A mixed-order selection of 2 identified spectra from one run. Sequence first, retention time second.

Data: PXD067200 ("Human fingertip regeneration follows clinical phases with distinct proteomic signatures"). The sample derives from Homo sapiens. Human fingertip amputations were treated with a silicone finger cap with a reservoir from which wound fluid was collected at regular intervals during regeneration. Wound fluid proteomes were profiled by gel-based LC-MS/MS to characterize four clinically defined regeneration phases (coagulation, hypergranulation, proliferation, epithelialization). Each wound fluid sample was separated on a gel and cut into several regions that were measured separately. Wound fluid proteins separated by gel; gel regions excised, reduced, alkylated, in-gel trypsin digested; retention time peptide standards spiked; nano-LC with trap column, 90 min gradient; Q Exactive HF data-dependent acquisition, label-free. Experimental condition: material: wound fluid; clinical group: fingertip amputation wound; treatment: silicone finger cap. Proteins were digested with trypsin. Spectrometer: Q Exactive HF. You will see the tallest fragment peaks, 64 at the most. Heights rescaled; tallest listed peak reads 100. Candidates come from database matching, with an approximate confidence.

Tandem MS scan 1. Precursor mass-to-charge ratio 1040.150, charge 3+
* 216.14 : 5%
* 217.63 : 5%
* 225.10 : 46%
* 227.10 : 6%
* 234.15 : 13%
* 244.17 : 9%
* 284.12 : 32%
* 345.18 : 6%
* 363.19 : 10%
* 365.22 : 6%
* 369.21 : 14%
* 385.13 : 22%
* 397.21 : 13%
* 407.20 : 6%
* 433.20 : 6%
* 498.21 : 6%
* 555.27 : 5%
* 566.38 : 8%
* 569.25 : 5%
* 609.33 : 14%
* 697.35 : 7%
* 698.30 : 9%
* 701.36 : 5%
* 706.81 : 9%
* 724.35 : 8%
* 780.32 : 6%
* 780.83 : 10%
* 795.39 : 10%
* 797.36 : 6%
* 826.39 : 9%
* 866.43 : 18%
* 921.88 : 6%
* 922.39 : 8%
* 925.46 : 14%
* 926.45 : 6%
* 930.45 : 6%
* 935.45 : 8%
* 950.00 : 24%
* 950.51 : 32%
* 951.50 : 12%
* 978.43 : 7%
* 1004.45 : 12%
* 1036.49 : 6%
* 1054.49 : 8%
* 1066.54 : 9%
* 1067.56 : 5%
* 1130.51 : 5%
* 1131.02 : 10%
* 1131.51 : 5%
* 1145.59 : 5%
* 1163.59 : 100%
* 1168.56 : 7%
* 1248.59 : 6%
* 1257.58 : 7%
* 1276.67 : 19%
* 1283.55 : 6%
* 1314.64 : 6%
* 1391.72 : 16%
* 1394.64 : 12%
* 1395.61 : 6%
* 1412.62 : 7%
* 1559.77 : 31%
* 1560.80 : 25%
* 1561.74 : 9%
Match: KSHC[Carbamidomethyl]IAEVENDEM[Oxidation]PADLPSLAADFVESK
Confidence: 0.99
Matched peaks:
* 216.14 : 5% b2
* 217.63 : 5% ?
* 225.10 : 46% int SH
* 227.10 : 6% ?
* 234.15 : 13% y2
* 244.17 : 9% ?
* 284.12 : 32% int PAD
* 345.18 : 6% y3-H2O
* 363.19 : 10% y3
* 365.22 : 6% ?
* 369.21 : 14% int PSLA
* 385.13 : 22% int SHC[Carbamidomethyl]
* 397.21 : 13% int PADL
* 407.20 : 6% ?
* 433.20 : 6% ?
* 498.21 : 6% int SHC[Carbamidomethyl]I
* 555.27 : 5% int PSLAAD
* 566.38 : 8% ?
* 569.25 : 5% ?
* 609.33 : 14% y5
* 697.35 : 7% b6
* 698.30 : 9% b12-NH3(2+)
* 701.36 : 5% ?
* 706.81 : 9% b12(2+)
* 724.35 : 8% y6
* 780.32 : 6% b13(2+)
* 780.83 : 10% b13(2+)+i
* 795.39 : 10% y7
* 797.36 : 6% ?
* 826.39 : 9% b7
* 866.43 : 18% y8
* 921.88 : 6% b16(2+)
* 922.39 : 8% b16(2+)+i
* 925.46 : 14% b8
* 926.45 : 6% ?
* 930.45 : 6% ?
* 935.45 : 8% ?
* 950.00 : 24% ?
* 950.51 : 32% ?
* 951.50 : 12% ?
* 978.43 : 7% b17(2+)
* 1004.45 : 12% ?
* 1036.49 : 6% b9-H2O
* 1054.49 : 8% b9
* 1066.54 : 9% y10
* 1067.56 : 5% ?
* 1130.51 : 5% ?
* 1131.02 : 10% ?
* 1131.51 : 5% ?
* 1145.59 : 5% y11-H2O
* 1163.59 : 100% y11
* 1168.56 : 7% b10
* 1248.59 : 6% ?
* 1257.58 : 7% ?
* 1276.67 : 19% y12
* 1283.55 : 6% b11
* 1314.64 : 6% ?
* 1391.72 : 16% y13
* 1394.64 : 12% ?
* 1395.61 : 6% b12-NH3
* 1412.62 : 7% b12
* 1559.77 : 31% y15
* 1560.80 : 25% ?
* 1561.74 : 9% ?
Elution time: 82.6 minutes

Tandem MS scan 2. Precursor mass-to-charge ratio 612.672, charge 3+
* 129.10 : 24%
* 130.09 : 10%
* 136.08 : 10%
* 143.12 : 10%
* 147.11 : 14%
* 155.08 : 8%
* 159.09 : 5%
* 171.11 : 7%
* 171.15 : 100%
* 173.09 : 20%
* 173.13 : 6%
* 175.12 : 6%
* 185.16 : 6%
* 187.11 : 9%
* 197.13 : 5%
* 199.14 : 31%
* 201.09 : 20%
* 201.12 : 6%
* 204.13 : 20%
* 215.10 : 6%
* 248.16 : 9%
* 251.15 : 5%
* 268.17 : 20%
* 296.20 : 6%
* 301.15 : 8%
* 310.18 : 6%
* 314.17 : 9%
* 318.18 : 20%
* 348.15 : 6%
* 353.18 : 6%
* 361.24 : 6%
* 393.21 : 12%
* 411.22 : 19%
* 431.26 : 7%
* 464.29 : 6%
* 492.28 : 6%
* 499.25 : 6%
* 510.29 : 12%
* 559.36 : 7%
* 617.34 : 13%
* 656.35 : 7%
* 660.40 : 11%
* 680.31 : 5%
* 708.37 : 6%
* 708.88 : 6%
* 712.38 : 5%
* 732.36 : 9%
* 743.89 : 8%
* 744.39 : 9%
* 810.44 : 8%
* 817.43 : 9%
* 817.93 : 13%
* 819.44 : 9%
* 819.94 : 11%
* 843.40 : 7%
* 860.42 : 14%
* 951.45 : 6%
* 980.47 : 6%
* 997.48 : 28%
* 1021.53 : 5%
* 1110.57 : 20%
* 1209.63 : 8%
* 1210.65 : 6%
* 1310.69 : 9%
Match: VVS[Formyl]VLTVLHQDWLNGK
Confidence: 0.85
Matched peaks:
* 129.10 : 24% y1-H2O
* 130.09 : 10% y1-NH3
* 136.08 : 10% ?
* 143.12 : 10% ?
* 147.11 : 14% y1
* 155.08 : 8% ?
* 159.09 : 5% imm(W)
* 171.11 : 7% ?
* 171.15 : 100% a2
* 173.09 : 20% ?
* 173.13 : 6% int TV-CO
* 175.12 : 6% ?
* 185.16 : 6% ?
* 187.11 : 9% y2-NH3
* 197.13 : 5% ?
* 199.14 : 31% b2
* 201.09 : 20% ?
* 201.12 : 6% int TV
* 204.13 : 20% y2
* 215.10 : 6% int VS[Formyl]
* 248.16 : 9% ?
* 251.15 : 5% int LH
* 268.17 : 20% ?
* 296.20 : 6% ?
* 301.15 : 8% y3-NH3
* 310.18 : 6% ?
* 314.17 : 9% b3
* 318.18 : 20% y3
* 348.15 : 6% ?
* 353.18 : 6% ?
* 361.24 : 6% ?
* 393.21 : 12% ?
* 411.22 : 19% ?
* 431.26 : 7% y4
* 464.29 : 6% ?
* 492.28 : 6% ?
* 499.25 : 6% y8(2+)
* 510.29 : 12% ?
* 559.36 : 7% ?
* 617.34 : 13% y5
* 656.35 : 7% ?
* 660.40 : 11% ?
* 680.31 : 5% ?
* 708.37 : 6% ?
* 708.88 : 6% ?
* 712.38 : 5% y12(2+)
* 732.36 : 9% y6
* 743.89 : 8% ?
* 744.39 : 9% ?
* 810.44 : 8% y14-H2O(2+)
* 817.43 : 9% ?
* 817.93 : 13% ?
* 819.44 : 9% y14(2+)
* 819.94 : 11% y14(2+)+i
* 843.40 : 7% y7-NH3
* 860.42 : 14% y7
* 951.45 : 6% ?
* 980.47 : 6% y8-NH3
* 997.48 : 28% y8
* 1021.53 : 5% ?
* 1110.57 : 20% y9
* 1209.63 : 8% y10
* 1210.65 : 6% ?
* 1310.69 : 9% y11
Elution time: 85.9 minutes